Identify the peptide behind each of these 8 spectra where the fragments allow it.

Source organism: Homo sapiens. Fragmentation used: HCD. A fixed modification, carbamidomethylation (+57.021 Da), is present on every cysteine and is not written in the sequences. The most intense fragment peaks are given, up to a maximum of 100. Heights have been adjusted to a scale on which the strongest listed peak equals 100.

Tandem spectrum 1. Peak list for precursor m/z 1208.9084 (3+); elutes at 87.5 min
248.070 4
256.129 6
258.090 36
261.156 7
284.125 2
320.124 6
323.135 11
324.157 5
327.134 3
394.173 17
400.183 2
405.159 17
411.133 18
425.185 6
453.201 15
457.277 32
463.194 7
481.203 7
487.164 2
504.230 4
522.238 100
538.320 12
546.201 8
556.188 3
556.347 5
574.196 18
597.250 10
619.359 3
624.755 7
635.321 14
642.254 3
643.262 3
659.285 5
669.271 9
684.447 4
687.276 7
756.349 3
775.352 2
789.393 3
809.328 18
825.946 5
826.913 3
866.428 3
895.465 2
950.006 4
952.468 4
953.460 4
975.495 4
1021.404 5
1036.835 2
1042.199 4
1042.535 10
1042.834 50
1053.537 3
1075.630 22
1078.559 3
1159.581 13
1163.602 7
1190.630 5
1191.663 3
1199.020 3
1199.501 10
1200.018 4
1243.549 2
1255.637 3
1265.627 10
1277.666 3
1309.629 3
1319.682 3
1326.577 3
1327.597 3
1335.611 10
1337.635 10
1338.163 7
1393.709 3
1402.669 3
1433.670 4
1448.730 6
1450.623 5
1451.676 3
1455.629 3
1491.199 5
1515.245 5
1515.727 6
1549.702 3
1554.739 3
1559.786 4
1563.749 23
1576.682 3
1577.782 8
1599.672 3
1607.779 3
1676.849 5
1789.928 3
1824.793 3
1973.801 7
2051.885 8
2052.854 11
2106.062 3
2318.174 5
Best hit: QNPASPPEEGSPDPDSTGALVEEEDPFFKVPVNK selected as M+1
Estimated confidence: 85%
Modifications: none | Chemical formula: C159H239N39O58 | Bonds covered: 16 of 33
Fragment ions: 261.156 y2, 457.277 y4, 556.347 y5, 684.447 y6, 1075.630 y9, 538.320 y9 2+, 1319.682 y11, 1448.730 y12, 1577.782 y13, 789.393 y13 2+, 1676.849 y14, 1789.928 y15, 895.465 y15 2+, 2106.062 y19, 1053.537 y19 2+, 2318.174 y21, 1159.581 y21 2+, 1265.627 y23 2+, 1337.635 y25 2+, 1515.245 y28 2+, 1563.749 y29 2+, 1559.786 y13-H2O, 1554.739 y29-H2O 2+, 323.135 b3-NH3, 394.173 b4-NH3, 481.203 b5-NH3, 256.129 int. PAS, 324.157 int. PPE, 453.201 int. PPEE, 597.250 int. PPEEGS, 619.359 int. PFFKV

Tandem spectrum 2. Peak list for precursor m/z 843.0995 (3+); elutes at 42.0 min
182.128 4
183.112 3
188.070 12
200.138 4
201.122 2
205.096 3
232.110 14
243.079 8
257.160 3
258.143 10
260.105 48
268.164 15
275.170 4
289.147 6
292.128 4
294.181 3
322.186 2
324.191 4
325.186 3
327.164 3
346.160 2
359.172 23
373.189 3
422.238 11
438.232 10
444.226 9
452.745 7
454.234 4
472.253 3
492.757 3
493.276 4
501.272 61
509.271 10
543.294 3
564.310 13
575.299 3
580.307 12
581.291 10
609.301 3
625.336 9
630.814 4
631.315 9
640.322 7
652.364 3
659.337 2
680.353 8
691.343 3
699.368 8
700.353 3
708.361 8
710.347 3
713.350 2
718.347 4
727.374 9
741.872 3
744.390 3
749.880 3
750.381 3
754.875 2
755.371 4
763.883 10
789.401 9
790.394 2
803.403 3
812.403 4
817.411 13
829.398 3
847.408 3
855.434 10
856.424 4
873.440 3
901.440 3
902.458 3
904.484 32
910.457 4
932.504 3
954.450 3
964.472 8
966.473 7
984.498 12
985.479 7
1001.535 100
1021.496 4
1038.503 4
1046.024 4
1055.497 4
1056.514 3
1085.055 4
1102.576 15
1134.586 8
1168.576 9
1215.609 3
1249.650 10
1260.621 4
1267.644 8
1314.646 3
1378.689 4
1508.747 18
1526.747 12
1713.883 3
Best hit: VCVLAHHFGKEFTPPVQAAYQK
Estimated confidence: 99%
Modifications: only the fixed ones | Chemical formula: C117H175N31O30S | Bonds covered: 18 of 21
Fragment ions: 275.170 y2, 438.232 y3, 509.271 y4, 580.307 y5, 708.361 y6, 904.484 y8, 452.745 y8 2+, 1001.535 y9, 501.272 y9 2+, 1102.576 y10, 1249.650 y11, 625.336 y11 2+, 1378.689 y12, 1085.055 y19 2+, 1134.586 y20 2+, 260.105 b2, 359.172 b3, 472.253 b4, 543.294 b5, 680.353 b6, 817.411 b7, 964.472 b8, 1021.496 b9, 575.299 b10 2+, 713.350 b12 2+, 1526.747 b13, 763.883 b13 2+, 812.403 b14 2+, 910.457 b16 2+, 257.160 y2-H2O, 258.143 y2-NH3, 691.343 y6-NH3, 790.394 y7-NH3, 444.226 y8-NH3 2+, 984.498 y9-NH3, 492.757 y9-NH3 2+, 1260.621 b11-H2O, 630.814 b11-H2O 2+, 631.315 b11-NH3 2+, 1508.747 b13-H2O, 754.875 b13-H2O 2+, 755.371 b13-NH3 2+, 803.403 b14-H2O 2+, 232.110 a2, 205.096 int. FG, 292.128 int. YQ, 294.181 int. PPV, 322.186 int. LAH, 325.186 int. PVQ, 346.160 int. AHH, 373.189 int. CVL, 422.238 int. PPVQ, 493.276 int. PPVQA, 564.310 int. PPVQAA

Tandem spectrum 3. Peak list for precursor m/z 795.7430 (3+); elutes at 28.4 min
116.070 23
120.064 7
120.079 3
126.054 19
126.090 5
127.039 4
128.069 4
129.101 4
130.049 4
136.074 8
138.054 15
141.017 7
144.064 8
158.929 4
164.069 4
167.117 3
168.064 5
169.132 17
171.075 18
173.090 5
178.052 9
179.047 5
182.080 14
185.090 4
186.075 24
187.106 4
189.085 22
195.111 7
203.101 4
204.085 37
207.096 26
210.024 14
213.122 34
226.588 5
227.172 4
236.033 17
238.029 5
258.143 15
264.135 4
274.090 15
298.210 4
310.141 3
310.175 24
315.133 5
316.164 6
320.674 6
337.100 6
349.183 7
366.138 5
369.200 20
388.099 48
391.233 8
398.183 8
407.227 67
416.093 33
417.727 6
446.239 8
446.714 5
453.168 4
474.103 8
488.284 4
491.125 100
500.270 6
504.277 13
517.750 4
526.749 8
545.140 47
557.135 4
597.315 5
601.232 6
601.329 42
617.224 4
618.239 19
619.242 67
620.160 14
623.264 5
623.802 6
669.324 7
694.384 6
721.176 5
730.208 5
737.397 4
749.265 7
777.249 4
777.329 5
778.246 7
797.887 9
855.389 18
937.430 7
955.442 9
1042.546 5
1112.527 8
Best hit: EGDAHKPN(+0.98)RKLSPQPQPPPPPP
Estimated confidence: 25%
Competing matches: EGDAHKPNRKLSPQ(+0.98)PQPPPPPP, 25%; EGDAHKPNRKLSPQPQ(+0.98)PPPPPP, 20%; EGDAHKPNRKLSPQPQPPPPPP selected as M+1, 15%
Fragment ions under the best match: 116.070 y1, 213.122 y2, 310.175 y3, 407.227 y4, 504.277 y5, 601.329 y6, 195.111 y2-H2O

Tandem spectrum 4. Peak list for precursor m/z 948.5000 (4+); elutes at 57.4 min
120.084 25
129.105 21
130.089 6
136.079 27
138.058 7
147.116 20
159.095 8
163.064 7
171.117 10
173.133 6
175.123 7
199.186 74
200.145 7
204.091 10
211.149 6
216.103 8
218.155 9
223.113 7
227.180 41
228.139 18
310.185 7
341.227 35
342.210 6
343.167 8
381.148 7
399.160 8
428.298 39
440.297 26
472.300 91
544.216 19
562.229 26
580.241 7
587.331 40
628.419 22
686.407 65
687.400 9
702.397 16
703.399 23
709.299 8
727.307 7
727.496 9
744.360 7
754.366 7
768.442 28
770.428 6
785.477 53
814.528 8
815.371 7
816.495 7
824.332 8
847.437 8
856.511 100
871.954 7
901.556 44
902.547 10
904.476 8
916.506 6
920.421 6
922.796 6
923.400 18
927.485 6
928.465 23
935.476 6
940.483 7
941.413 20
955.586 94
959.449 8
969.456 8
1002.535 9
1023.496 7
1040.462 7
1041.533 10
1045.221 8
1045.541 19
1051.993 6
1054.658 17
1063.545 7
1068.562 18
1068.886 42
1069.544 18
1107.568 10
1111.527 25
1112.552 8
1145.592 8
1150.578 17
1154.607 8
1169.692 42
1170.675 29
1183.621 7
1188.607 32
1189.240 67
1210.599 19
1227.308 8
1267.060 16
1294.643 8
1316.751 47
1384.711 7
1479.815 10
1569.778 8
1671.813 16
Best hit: (+42.01)-QFFEDRHSAIKLRPKEGETYFDVVAVVDPVTR
Estimated confidence: 60%
Fragment ions: 1041.533 b17 2+, 1068.886 b27 3+, 120.084 F immonium, 136.079 Y immonium

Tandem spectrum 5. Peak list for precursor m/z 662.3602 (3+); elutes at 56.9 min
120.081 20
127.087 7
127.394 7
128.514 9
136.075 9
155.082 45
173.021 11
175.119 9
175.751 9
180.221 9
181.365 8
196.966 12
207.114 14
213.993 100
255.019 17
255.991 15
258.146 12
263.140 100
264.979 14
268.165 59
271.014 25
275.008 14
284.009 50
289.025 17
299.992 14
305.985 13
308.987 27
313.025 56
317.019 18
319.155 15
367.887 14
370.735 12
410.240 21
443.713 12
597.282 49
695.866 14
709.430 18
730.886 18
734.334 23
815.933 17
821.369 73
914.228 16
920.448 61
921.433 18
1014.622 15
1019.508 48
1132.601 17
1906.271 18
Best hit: SGIPGLAASVLVVSHGAYMR
Estimated confidence: 99%
Modifications: none | Chemical formula: C88H145N25O25S | Bonds covered: 10 of 19
Fragment ions: 175.119 y1, 597.282 y5, 734.334 y6, 821.369 y7, 920.448 y8, 1019.508 y9, 1132.601 y10, 730.886 y14 2+, 815.933 y16 2+, 258.146 b3, 268.165 int. GIP, 410.240 int. PGLAA, 136.075 Y immonium

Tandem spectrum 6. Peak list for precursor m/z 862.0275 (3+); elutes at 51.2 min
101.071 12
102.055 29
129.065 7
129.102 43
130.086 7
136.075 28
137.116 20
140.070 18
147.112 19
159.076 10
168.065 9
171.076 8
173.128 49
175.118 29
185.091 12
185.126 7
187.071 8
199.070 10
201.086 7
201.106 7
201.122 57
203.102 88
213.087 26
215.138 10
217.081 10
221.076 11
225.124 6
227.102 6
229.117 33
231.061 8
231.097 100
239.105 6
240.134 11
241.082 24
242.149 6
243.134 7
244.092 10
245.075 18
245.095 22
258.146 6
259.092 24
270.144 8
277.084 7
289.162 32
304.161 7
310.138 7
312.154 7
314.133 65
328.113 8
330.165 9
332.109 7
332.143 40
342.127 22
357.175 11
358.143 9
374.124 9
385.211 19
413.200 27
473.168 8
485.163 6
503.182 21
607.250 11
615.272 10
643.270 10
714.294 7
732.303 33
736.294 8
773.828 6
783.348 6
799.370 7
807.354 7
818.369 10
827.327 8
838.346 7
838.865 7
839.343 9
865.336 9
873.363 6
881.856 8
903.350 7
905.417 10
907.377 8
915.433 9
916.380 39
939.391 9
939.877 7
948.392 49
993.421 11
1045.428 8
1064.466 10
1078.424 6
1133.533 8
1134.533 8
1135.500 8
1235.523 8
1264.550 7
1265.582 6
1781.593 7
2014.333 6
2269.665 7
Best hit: TETVEEPM(+15.99)EEEEAAKEEKEESD
Estimated confidence: 99%
Modifications: oxidation on M8 | Chemical formula: C103H162N24O51S | Bonds covered: 11 of 21
Fragment ions: 221.076 y2, 607.250 y5, 736.294 y6, 865.336 y7, 993.421 y8, 1064.466 y9, 1135.500 y10, 1264.550 y11, 948.392 y16 2+, 231.097 b2, 332.143 b3, 332.109 y3-H2O, 939.391 y16-H2O 2+, 939.877 y16-NH3 2+, 213.087 b2-H2O, 314.133 b3-H2O, 413.200 b4-H2O, 916.380 b16-NH3 2+, 203.102 a2, 312.154 int. ETV-H2O, 330.165 int. ETV, 102.055 E immonium

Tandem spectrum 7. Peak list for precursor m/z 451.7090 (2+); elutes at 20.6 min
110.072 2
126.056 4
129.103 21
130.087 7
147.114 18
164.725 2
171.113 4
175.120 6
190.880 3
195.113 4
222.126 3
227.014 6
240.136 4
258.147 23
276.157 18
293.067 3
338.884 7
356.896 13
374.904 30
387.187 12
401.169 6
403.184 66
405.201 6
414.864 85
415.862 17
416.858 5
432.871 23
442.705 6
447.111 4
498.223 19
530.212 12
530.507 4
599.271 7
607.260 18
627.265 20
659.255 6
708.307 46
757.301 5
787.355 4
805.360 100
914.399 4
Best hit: PPTSDEEK
Estimated confidence: 99%
Modifications: none | Chemical formula: C37H59N9O17 | Bonds covered: 6 of 7
Fragment ions: 147.114 y1, 276.157 y2, 405.201 y3, 607.260 y5, 708.307 y6, 805.360 y7, 403.184 y7 2+, 195.113 b2, 498.223 b5, 627.265 b6, 129.103 y1-H2O, 130.087 y1-NH3, 258.147 y2-H2O, 387.187 y3-H2O, 787.355 y7-H2O, 599.271 a6, 442.705 parent-H2O 2+, 401.169 int. PTSD, 530.212 int. PTSDE, 659.255 int. PTSDEE

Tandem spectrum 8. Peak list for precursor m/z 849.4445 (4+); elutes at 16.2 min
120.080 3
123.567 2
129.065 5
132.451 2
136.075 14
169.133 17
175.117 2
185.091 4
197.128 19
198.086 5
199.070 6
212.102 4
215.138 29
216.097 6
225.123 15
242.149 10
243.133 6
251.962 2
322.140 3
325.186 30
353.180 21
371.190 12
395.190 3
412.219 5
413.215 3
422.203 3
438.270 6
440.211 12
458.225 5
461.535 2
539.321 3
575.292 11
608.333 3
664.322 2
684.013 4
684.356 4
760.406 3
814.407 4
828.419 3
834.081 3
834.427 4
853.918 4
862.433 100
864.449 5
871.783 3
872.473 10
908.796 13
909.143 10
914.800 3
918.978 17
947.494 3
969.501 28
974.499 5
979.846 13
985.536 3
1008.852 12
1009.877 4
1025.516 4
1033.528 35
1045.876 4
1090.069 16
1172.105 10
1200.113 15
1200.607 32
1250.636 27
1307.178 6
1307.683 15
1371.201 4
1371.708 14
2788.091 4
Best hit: ELQSPVQLTGYIQTLPLSHNNRLTPGTTCR
Estimated confidence: 90%
Modifications: only the fixed ones | Chemical formula: C146H240N44O47S | Bonds covered: 14 of 29
Fragment ions: 175.117 y1, 862.433 y15 2+, 575.292 y15 3+, 918.978 y16 2+, 969.501 y17 2+, 1033.528 y18 2+, 1090.069 y19 2+, 1200.113 y21 2+, 1250.636 y22 2+, 834.081 y22 3+, 1307.178 y23 2+, 871.783 y23 3+, 1371.201 y24 2+, 947.494 y25 3+, 979.846 y26 3+, 1008.852 y27 3+, 243.133 b2, 371.190 b3, 458.225 b4, 853.918 y15-NH3 2+, 225.123 b2-H2O, 353.180 b3-H2O, 440.211 b4-H2O, 215.138 a2, 169.133 int. PV-CO, 185.091 int. SP, 197.128 int. PV, 198.086 int. QS-H2O, 216.097 int. QS, 242.149 int. LQ, 322.140 int. TGY, 325.186 int. PVQ, 412.219 int. QSPV, 438.270 int. PVQL, 136.075 Y immonium, 1200.607 y21 2+ 13C, 1307.683 y23 2+ 13C, 1371.708 y24 2+ 13C